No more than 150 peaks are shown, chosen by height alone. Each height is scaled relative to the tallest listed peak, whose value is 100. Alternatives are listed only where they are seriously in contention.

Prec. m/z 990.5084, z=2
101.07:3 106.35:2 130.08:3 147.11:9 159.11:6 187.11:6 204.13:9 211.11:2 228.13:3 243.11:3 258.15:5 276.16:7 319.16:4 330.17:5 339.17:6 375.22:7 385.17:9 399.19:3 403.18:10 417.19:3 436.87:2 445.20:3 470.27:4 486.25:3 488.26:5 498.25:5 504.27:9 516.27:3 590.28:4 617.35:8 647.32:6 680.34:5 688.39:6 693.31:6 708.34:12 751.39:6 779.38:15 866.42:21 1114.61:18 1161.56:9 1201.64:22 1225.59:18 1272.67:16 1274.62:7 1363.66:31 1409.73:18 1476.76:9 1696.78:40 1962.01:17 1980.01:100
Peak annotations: 101.07 immonium Q; 130.08 y1-NH3; 147.11 y1; 211.11 b2-NH3; 228.13 b2; 243.11 internal NQ; 258.15 y2-H2O; 276.16 y2; 330.17 internal ESL; 339.17 b3-NH3; 375.22 y3; 385.17 internal ASPE; 486.25 y4-H2O; 498.25 internal PESLA; 504.27 y4; 590.28 b11^2; 617.35 y5; 688.39 y6; 708.34 b6; 779.38 b7; 866.42 b8; 1114.61 y10; 1201.64 y11; 1272.67 y12; 1274.62 b12-H2O; 1363.66 b13; 1409.73 y13; 1476.76 b14; 1980.01 precursor
Assignment: LNQSQHASPESLAIEVEK
How sure: confident
Not ruled out: n/a
Elemental formula: C84H138N24O31
Theoretical neutral mass: 1978.9960 Da
Mass error: +3.2 ppm
Intensity explained: 69%
Backbone bonds with an ion: 12 of 17
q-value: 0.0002
Observed mass: 1979.002 Da
Residues whose order the peaks leave open: L1-N2, Q3-Q5, P9-S11

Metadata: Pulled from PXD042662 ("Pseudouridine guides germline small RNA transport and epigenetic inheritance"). Sample source (organism): Arabidopsis thaliana. Conditions of this sample: extract: anti-GFP immunoprecipitation. Protease for the digest: trypsin. Data acquired on Orbitrap Exploris 480.